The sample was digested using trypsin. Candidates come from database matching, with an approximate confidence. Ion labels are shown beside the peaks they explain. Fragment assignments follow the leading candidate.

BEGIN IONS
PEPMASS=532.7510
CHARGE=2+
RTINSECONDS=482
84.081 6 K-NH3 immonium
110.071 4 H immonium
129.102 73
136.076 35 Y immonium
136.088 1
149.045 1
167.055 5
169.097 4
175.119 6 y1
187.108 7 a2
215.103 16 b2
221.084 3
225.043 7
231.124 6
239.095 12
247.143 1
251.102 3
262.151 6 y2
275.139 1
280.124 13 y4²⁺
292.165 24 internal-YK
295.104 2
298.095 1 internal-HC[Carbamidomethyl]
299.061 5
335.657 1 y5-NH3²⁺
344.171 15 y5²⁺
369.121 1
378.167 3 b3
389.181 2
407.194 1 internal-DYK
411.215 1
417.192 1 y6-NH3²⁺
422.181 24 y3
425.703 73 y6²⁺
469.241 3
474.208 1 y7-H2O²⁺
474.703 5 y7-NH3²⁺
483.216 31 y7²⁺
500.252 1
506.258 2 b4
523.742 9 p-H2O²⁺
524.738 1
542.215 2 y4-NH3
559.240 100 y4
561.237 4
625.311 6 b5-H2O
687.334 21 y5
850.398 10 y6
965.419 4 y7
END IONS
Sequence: VDYKHC[Carbamidomethyl]SR
Probability correct: 0.99
Other candidates: none in contention
Chemical formula: C44H69N15O14S | Calculated monoisotopic mass: 1063.4869 Da | Intensity explained: 76% | Bond coverage: 7 of 7 | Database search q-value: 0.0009 | Cleavage: one end was not made by the enzyme